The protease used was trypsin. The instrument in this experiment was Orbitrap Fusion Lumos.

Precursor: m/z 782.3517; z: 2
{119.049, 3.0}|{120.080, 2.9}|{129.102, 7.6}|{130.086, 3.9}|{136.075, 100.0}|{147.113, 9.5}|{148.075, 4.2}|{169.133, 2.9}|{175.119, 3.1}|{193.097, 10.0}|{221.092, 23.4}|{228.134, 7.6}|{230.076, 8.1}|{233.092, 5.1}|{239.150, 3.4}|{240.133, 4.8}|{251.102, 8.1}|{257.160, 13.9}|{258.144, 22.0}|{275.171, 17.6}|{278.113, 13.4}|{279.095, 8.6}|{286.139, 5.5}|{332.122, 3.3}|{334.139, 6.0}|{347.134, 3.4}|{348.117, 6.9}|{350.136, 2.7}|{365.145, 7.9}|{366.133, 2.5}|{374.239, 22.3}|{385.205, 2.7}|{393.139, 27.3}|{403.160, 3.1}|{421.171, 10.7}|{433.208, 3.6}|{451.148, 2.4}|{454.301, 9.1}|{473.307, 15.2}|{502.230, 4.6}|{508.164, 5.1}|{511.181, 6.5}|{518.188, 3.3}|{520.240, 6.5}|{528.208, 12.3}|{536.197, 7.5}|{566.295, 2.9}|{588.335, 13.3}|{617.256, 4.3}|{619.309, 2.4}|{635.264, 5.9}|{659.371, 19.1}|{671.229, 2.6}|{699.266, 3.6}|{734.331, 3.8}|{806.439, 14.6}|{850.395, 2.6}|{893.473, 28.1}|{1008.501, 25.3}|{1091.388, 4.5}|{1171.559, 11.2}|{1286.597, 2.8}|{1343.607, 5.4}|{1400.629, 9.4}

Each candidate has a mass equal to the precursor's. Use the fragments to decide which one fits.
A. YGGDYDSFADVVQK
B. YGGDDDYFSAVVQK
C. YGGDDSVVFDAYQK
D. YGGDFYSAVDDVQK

A, i.e. YGGDYDSFADVVQK. Matched ions (b and y): 18 for A, 13 for B, 10 for C and 10 for D.

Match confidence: 0.99
Labelled peaks: 120.080: imm. F, 129.102: y1-H2O+, 130.086: y1-NH3+, 136.075: imm. Y, 147.113: y1+, 193.097: a2+, 221.092: b2+, 228.134: VQ internal, 230.076: GGD internal, 251.102: DY-CO internal, 257.160: y2-H2O+, 258.144: y2-NH3+, 275.171: y2+, 278.113: b3+, 279.095: DY internal, 286.139: ADV internal, 332.122: DSF-H2O internal, 334.139: FAD internal, 350.136: DSF internal, 365.145: a4+, 374.239: y3+, 385.205: ADVV internal, 393.139: b4+, 421.171: DSFA internal, 433.208: FADV internal, 451.148: GDYD internal, 473.307: y4+, 588.335: y5+, 659.371: y6+, 671.229: b6+, 806.439: y7+, 893.473: y8+, 1008.501: y9+, 1091.388: b10+, 1171.559: y10+, 1286.597: y11+, 1343.607: y12+, 1400.629: y13+